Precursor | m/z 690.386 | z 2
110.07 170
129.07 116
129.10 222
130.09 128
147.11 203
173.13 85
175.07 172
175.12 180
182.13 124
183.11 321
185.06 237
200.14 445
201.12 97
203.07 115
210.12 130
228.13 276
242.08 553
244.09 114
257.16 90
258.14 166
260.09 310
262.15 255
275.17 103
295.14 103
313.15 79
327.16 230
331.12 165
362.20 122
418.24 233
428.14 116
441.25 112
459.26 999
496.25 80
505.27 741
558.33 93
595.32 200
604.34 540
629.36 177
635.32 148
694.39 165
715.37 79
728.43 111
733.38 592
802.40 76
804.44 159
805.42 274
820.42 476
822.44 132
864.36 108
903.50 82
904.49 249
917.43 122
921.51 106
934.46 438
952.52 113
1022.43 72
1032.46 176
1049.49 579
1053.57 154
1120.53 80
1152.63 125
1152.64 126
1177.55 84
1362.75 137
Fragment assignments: {"459.26": "y4", "200.14": "a2", "228.13": "b2", "805.42": "b8-NH3", "904.49": "b9-NH3", "129.10": "y1-H2O", "147.11": "y1", "629.36": "y6", "110.07": "immonium H", "258.14": "y2-NH3", "804.44": "b8-H2O", "1053.57": "y10", "635.32": "b6-NH3", "822.44": "b8", "210.12": "b2-H2O", "130.09": "y1-NH3", "1152.64": "y11", "362.20": "y3", "952.52": "y9", "441.25": "y4-H2O", "728.43": "y7", "921.51": "b9", "295.14": "PSQ-H2O internal", "275.17": "y2", "558.33": "y5", "257.16": "y2-H2O", "903.50": "b9-H2O", "313.15": "PSQ internal"}
Candidates:
- QVVTSHVAVPSQK | 0.95
Monoisotopic mass: 1378.7569 Da | Share of listed intensity explained: 39% | Backbone bonds with an ion: 10 of 12 | Measured neutral mass: 1378.757 Da

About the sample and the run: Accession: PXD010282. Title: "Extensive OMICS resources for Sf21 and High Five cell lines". Species in the dataset: Spodoptera frugiperda and Trichoplusia ni. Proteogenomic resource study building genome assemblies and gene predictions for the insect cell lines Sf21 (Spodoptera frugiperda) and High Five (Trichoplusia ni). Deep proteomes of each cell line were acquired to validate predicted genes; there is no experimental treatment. Conditions of this sample: strain: Sf21; material: cells; extract: tryptic peptides, high pH reversed-phase prefractionated; method: MaxQuant Andromeda peak list, HCD FTMS. Digestion was done with trypsin. Processing: isotope clusters collapsed and converted to charge 1; other peaks left as measured.